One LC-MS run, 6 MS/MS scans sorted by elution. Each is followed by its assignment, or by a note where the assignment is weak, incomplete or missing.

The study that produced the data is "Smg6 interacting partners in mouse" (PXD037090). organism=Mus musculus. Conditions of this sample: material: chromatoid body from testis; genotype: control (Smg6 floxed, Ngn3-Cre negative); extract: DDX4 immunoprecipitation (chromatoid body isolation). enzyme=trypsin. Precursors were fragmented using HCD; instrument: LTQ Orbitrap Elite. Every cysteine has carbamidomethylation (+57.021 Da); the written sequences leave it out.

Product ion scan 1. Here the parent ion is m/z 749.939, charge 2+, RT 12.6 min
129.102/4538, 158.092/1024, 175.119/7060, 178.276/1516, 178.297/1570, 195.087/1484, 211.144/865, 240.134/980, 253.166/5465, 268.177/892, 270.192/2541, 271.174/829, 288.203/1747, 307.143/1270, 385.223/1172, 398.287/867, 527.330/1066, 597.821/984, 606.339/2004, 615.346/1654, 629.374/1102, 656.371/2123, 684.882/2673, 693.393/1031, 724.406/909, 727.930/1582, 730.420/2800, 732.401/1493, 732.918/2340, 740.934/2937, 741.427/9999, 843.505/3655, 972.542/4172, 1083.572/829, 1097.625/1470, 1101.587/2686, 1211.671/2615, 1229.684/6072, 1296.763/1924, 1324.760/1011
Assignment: LRKEELTLNNIR - 99%
Modified residues: none
Taxon: Mus musculus
Explained peaks: {"158.092": "y1-17", "175.119": "y1", "253.166": "b2-17", "270.192": "b2", "271.174": "y2-17", "288.203": "y2", "385.223": "y3-17", "398.287": "b3", "527.330": "b4", "597.821": "b10-17^2+", "606.339": "b10^2+", "615.346": "y10^2+", "629.374": "y5", "656.371": "b5", "684.882": "y11-17^2+", "693.393": "y11^2+", "730.420": "y6", "740.934": "precursor-18^2+", "741.427": "precursor-17^2+", "843.505": "y7", "972.542": "y8", "1083.572": "y9-18", "1097.625": "b9", "1101.587": "y9", "1211.671": "b10", "1229.684": "y10", "1296.763": "a11", "1324.760": "b11"}

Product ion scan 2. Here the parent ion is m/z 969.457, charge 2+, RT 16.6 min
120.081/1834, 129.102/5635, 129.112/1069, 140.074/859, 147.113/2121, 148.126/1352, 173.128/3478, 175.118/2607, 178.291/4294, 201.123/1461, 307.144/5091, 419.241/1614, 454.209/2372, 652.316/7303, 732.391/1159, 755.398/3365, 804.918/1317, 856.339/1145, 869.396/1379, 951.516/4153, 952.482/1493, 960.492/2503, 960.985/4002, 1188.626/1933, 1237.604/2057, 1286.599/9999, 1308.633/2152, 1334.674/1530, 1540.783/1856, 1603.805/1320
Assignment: SLNDAEASLRNDPTFCK - 90%
Modified residues: only the fixed ones
Taxon: Mus musculus
Explained peaks: {"120.081": "imm F", "129.102": "y1-18", "147.113": "y1", "173.128": "a2", "201.123": "b2", "307.144": "y2", "454.209": "y3", "652.316": "y5", "869.396": "y15^2+", "1237.604": "y10", "1286.599": "b12", "1308.633": "y11"}

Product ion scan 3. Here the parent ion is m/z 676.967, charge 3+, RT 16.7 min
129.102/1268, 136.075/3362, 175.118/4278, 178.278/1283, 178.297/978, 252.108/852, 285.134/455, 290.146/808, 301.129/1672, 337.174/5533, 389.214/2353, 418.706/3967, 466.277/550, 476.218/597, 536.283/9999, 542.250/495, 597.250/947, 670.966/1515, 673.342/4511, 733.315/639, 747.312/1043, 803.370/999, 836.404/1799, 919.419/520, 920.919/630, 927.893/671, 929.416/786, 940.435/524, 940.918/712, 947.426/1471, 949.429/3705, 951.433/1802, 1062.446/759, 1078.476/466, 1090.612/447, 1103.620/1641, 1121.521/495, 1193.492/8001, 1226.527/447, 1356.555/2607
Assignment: MGSERLEGSMDYHFVDR - 99%
Modified residues: none
Taxon: Mus musculus
Explained peaks: {"136.075": "imm Y", "175.118": "y1", "285.134": "int(HF)", "290.146": "y2", "301.129": "int(YH)", "337.174": "y5^2+", "389.214": "y3", "418.706": "y6^2+", "476.218": "y7^2+", "536.283": "y4", "597.250": "b11^2+", "670.966": "precursor-18^3+", "673.342": "y5", "747.312": "b13^2+", "803.370": "b7", "836.404": "y6", "920.919": "y15^2+", "927.893": "b16^2+", "929.416": "b9-18", "940.918": "y16-17^2+", "947.426": "b9", "949.429": "y16^2+", "951.433": "y7", "1193.492": "b11", "1226.527": "y10", "1356.555": "b12"}

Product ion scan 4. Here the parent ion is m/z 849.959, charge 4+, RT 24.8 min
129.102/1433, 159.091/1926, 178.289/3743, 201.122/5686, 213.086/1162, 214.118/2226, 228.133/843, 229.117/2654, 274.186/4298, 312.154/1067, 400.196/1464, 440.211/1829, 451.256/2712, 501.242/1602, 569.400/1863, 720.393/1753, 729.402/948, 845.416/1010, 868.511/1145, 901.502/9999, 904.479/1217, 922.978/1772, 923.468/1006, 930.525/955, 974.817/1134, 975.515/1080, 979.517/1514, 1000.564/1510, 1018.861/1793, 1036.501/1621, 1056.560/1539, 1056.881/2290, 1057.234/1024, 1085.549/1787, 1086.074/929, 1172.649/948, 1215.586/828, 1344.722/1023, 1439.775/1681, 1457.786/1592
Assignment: VNWTPEVNKEHLVQGLLPDVQVPTSVKDVR - 90%
Modified residues: none
Taxon: Mus musculus
Explained peaks: {"159.091": "imm W", "201.122": "int(EV-28)", "213.086": "int(PD)", "214.118": "b2", "228.133": "int(VQ)", "229.117": "int(EV)", "274.186": "y2", "312.154": "int(PDV)", "400.196": "b3", "440.211": "int(PEVN)", "451.256": "y8^2+", "501.242": "b4", "720.393": "y13^2+", "901.502": "y8", "922.978": "b16^2+", "979.517": "b17^2+", "1000.564": "y9", "1085.549": "b19^2+", "1439.775": "y13"}

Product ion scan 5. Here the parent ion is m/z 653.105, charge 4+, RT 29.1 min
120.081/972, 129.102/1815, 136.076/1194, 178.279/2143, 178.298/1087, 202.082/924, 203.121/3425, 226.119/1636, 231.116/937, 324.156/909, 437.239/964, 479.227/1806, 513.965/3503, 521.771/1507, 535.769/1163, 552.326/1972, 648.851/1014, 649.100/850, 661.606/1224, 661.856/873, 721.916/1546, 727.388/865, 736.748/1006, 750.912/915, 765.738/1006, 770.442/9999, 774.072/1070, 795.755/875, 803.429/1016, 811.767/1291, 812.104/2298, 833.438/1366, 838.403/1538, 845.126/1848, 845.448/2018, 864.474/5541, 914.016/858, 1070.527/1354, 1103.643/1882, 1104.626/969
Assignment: PQTDKQVCIPPELPELLKQFTK - 60%
Explained peaks: {"120.081": "imm F", "129.102": "y1-18", "226.119": "b2", "324.156": "int(PPE)", "437.239": "int(IPPE)", "479.227": "b8^2+", "513.965": "y13^3+", "535.769": "b9^2+", "552.326": "y9^2+", "648.851": "precursor-17^4+", "649.100": "precursor-17^4+ M+1", "721.916": "y12^2+", "770.442": "y13^2+", "1070.527": "b9", "1103.643": "y9"}

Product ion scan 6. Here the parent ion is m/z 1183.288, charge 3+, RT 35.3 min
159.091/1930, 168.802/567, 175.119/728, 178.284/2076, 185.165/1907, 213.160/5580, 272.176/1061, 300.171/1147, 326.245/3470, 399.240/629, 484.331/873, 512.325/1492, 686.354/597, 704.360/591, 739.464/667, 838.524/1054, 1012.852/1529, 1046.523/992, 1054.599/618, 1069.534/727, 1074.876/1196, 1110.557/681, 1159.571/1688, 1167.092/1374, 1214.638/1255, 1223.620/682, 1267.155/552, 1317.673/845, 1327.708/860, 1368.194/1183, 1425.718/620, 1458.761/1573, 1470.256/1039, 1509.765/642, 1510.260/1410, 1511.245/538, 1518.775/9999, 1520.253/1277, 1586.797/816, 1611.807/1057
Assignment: LVIWPGFTTSILQYENNIMLCTDVSHKVLR - 99%
Modified residues: only the fixed ones
Taxon: Mus musculus
Explained peaks: {"159.091": "imm W", "175.119": "y1", "185.165": "a2", "213.160": "b2", "272.176": "int(IW-28)", "300.171": "int(IW)", "326.245": "b3", "399.240": "int(VIW)", "484.331": "a4", "512.325": "b4", "739.464": "y6", "838.524": "y7", "1046.523": "y17^2+", "1054.599": "y9", "1074.876": "y27^3+", "1110.557": "y18^2+", "1167.092": "y19^2+", "1214.638": "y10", "1223.620": "y20^2+", "1267.155": "y21^2+", "1317.673": "y22^2+", "1327.708": "y11", "1368.194": "y23^2+", "1458.761": "y12", "1470.256": "y25^2+", "1509.765": "y26-18^2+", "1510.260": "y26-17^2+", "1518.775": "y26^2+", "1611.807": "y27^2+"}